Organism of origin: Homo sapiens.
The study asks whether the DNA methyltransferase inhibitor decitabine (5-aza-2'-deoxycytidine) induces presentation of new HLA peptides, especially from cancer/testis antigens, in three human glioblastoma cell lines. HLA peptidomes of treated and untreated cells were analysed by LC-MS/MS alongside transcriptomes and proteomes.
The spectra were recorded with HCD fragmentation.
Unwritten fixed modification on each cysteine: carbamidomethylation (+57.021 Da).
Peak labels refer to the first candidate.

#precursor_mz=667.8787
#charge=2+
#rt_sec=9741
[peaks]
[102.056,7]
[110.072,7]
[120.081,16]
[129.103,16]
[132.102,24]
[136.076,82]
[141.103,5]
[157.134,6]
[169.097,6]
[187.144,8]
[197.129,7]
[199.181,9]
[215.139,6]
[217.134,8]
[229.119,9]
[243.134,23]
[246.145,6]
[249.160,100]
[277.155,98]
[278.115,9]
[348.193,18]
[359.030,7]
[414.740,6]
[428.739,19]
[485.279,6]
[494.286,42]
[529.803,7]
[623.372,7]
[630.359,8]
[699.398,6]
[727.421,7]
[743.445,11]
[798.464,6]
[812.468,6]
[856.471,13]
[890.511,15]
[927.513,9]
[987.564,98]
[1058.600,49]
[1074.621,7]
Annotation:
ion	m/z
a(2)	249.160
y(8)	987.564
b(2)	277.155
immonium Y	136.076
y(9)	1058.600
y(8)²⁺	494.286
y(1)	132.102
y(2)-H2O	243.134
b(3)	348.193
immonium F	120.081
y(7)	890.511
y(6)	743.445
int. VE	229.119
y(5)	630.359
immonium E	102.056
b(9)	1074.621
y(9)²⁺	529.803
int. AP	169.097
y(8)-H2O²⁺	485.279
int. AP-CO	141.103
Likeliest peptide: YLAPFLRNVEL (confidence 0.99)
Mods: none | Molecular formula: C64H99N15O16 | Backbone bonds with an ion: 7 of 10 | Protein's organism: Homo sapiens | Order taken from the database: Y1-L2, R7-V9